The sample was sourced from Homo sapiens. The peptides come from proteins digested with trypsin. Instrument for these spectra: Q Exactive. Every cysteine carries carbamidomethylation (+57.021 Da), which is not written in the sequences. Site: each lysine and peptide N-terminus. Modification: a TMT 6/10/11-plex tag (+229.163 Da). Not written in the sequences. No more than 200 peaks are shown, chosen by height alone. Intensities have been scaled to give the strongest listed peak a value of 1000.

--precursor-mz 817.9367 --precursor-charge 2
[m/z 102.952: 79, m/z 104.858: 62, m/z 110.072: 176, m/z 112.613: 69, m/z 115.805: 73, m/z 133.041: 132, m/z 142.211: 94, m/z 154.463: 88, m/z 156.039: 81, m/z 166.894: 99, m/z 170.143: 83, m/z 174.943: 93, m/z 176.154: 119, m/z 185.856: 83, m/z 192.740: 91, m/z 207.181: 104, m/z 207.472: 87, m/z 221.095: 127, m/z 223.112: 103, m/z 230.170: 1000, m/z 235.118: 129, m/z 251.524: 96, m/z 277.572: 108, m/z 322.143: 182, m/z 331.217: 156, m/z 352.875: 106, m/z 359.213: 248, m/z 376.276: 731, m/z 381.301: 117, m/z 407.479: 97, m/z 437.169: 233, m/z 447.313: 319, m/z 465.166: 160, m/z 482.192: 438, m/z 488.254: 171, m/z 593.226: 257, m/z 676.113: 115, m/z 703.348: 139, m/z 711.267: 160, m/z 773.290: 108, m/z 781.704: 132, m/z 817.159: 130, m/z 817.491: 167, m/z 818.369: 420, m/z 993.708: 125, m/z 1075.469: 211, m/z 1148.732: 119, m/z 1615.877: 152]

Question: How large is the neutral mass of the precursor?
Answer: The m/z less the proton mass (1.00728), all multiplied by 2, is 1633.859 Da.

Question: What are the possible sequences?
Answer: EESGADQELAK
Confidence: 99%

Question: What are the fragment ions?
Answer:
tag ion 230.170
y1 376.276
y2 447.313
b1 359.213
b8 1075.469
b2 488.254
a1 331.217
b5 703.348

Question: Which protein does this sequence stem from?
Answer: NFX1-type zinc finger-containing protein 1 (ZNFX1, Q9P2E3), residues 852 to 862.